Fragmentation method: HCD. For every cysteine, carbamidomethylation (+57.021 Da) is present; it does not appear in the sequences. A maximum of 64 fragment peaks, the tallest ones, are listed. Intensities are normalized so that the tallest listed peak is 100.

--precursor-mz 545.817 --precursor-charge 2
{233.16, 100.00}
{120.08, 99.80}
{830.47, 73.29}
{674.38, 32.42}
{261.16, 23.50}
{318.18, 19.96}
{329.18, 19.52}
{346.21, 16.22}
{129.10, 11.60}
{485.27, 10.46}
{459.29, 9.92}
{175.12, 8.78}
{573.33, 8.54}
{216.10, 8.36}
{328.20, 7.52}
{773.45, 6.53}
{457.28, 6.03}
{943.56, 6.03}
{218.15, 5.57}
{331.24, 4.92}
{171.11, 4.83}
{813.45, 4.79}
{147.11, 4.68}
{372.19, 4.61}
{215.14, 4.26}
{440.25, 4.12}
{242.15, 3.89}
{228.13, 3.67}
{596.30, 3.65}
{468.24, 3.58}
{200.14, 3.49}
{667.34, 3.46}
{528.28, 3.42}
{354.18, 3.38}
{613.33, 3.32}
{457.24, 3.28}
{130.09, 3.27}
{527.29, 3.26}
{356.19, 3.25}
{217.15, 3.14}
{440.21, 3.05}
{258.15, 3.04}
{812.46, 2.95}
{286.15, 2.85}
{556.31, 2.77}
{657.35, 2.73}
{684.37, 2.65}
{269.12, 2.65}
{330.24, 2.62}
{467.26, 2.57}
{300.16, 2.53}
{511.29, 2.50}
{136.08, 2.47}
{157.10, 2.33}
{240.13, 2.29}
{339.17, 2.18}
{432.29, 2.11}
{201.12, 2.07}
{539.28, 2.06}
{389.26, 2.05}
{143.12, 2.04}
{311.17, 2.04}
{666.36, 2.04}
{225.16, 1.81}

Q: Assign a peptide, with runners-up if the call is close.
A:
1. FLGVTNLQAK, 0.99

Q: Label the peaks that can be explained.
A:
- F immonium, 120.08
- y(1)-H2O+, 129.10
- y(1)-NH3+, 130.09
- int. LG-CO, 143.12
- y(1)+, 147.11
- int. GV, 157.10
- int. LG, 171.11
- y(2)-H2O+, 200.14
- y(2)-NH3+, 201.12
- int. TN, 216.10
- y(2)+, 218.15
- int. NL, 228.13
- a(2)+, 233.16
- int. GVT-H2O, 240.13
- int. LQ, 242.15
- int. GVT, 258.15
- b(2)+, 261.16
- b(3)+, 318.18
- y(3)-H2O+, 328.20
- y(3)-NH3+, 329.18
- y(3)+, 346.21
- int. NLQ, 356.19
- int. GVTN, 372.19
- int. TNLQ, 457.24
- y(4)+, 459.29
- y(5)-NH3+, 556.31
- y(5)+, 573.33
- y(6)-NH3+, 657.35
- y(6)+, 674.38
- y(7)+, 773.45
- y(8)-H2O+, 812.46
- y(8)-NH3+, 813.45
- y(8)+, 830.47
- y(9)+, 943.56